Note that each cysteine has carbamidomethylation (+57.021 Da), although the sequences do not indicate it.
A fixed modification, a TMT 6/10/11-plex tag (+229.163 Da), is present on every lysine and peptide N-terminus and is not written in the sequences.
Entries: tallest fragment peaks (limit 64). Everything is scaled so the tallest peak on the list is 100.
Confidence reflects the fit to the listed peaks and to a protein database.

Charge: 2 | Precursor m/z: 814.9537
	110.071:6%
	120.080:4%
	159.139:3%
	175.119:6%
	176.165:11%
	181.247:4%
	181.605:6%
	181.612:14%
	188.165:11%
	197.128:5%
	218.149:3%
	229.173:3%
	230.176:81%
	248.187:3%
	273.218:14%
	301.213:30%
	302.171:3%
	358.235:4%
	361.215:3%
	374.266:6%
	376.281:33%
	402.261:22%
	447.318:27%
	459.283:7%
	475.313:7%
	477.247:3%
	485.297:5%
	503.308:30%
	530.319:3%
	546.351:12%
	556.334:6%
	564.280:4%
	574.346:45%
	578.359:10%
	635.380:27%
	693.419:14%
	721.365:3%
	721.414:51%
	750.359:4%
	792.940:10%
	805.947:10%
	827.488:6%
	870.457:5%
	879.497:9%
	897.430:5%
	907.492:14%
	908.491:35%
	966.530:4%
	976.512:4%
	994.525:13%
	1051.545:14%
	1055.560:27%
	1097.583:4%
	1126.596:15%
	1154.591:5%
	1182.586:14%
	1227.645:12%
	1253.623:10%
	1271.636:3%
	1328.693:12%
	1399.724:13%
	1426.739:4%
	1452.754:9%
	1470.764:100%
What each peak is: 120.080 is imm F, 273.218 is a1, 301.213 is b1, 374.266 is a2, 376.281 is y1, 402.261 is b2, 447.318 is y2, 475.313 is a3, 485.297 is b3-H2O, 503.308 is b3, 546.351 is a4, 556.334 is b4-H2O, 574.346 is b4, 578.359 is y3, 635.380 is y4, 693.419 is a5, 721.414 is b5, 805.947 is precursor-H2O²⁺, 879.497 is a6, 907.492 is b6, 908.491 is y6, 966.530 is a7, 976.512 is b7-H2O, 994.525 is b7, 1051.545 is b8, 1055.560 is y7, 1126.596 is y8, 1154.591 is a9, 1182.586 is b9, 1227.645 is y9, 1253.623 is b10, 1328.693 is y10
Suggested sequence: ATTAFWSGMAK
ID confidence: 99%
Other contenders: -
Chemical formula: C69[13C]8H119N15[15N]2O19S
Error: +8.0 ppm
Share of listed intensity explained: 61%
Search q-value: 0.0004
Source protein: Elongation factor G (fusA, P0A6N0)
Taxon: Escherichia coli
Peptide ends: one end was not made by the enzyme
Order not fixed by the main ion series: none

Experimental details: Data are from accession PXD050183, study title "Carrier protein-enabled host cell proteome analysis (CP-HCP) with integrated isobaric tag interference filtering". The sample analysed here came from Escherichia coli. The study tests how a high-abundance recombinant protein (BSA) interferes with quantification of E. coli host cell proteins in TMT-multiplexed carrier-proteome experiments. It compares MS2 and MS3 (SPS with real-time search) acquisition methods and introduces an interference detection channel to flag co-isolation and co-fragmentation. The proteins were cleaved with trypsin. Instrument and fragmentation method: Orbitrap Fusion, HCD.